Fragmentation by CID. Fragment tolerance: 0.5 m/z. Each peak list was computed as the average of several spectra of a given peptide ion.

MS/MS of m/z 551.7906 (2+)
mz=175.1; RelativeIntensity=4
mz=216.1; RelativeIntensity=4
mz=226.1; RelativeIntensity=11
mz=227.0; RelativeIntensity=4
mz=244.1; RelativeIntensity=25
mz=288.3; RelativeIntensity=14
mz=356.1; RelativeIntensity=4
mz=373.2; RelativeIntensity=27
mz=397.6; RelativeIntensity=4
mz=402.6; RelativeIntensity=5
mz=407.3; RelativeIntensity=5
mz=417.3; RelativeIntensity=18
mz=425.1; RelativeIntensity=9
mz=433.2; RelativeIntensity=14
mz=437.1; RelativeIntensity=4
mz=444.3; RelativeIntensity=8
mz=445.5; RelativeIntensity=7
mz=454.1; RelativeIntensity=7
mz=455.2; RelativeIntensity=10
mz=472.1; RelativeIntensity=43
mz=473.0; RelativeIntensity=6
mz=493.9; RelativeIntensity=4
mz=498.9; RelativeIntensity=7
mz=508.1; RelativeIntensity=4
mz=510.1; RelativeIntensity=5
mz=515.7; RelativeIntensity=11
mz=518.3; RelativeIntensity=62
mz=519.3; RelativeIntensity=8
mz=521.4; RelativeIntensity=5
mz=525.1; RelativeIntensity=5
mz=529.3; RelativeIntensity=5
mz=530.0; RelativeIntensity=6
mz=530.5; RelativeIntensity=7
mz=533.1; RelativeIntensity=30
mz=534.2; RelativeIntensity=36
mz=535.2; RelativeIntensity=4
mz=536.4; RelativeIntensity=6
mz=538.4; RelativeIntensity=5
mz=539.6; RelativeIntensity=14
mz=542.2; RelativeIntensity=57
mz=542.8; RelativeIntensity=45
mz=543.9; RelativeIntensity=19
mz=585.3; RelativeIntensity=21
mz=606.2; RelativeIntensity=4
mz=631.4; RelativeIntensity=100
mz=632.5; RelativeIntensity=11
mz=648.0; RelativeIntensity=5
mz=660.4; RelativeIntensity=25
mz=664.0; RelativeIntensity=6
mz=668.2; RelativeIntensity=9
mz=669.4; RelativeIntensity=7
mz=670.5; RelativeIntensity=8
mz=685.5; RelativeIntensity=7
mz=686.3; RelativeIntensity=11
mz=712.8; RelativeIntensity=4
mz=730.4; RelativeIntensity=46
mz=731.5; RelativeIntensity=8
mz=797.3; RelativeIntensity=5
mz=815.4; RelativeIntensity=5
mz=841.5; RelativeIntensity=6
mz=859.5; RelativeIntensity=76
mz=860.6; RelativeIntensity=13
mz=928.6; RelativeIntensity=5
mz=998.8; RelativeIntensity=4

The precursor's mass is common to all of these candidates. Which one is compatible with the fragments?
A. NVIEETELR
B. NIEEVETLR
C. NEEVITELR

Choose C, NEEVITELR. b and y ions matched: 9 for A, 6 for B and 14 for C.

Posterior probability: 99%
Peaks accounted for: 175.1 is y1; 216.1 is a2; 226.1 is b2-H2O; 244.1 is b2; 288.3 is y2; 356.1 is b3-NH3; 373.2 is b3; 417.3 is y3; 455.2 is b4-NH3; 472.1 is b4; 473.0 is b4 isotope; 518.3 is y4; 519.3 is y4 isotope; 542.8 is precursor-H2O++; 585.3 is b5; 631.4 is y5; 632.5 is y5 isotope; 686.3 is b6; 730.4 is y6; 731.5 is y6 isotope; 797.3 is b7-H2O; 815.4 is b7; 841.5 is y7-H2O; 859.5 is y7; 860.6 is y7 isotope; 928.6 is b8